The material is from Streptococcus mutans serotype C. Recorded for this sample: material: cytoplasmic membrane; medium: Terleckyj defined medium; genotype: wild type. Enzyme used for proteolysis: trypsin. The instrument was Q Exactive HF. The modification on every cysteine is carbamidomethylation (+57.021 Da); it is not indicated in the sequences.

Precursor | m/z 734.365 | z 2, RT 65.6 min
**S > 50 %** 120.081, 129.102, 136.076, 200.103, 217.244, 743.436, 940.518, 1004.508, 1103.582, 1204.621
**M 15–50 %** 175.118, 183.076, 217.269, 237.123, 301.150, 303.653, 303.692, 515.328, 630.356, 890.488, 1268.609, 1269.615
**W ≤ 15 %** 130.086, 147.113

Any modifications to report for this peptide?
Yes. Modification entry: oxidation on M6.

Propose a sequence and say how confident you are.
AQTYNM[+15.9949]LDNILR - firm, 99%

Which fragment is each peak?
136.076,imm(Y)
175.118,y1
183.076,b2-NH3
200.103,b2
301.150,b3
515.328,y4
630.356,y5
743.436,y6
890.488,y7
940.518,y8-CH4SO
1004.508,y8
1103.582,y9-CH4SO
1204.621,y10-CH4SO
1268.609,y10
1269.615,y10 13C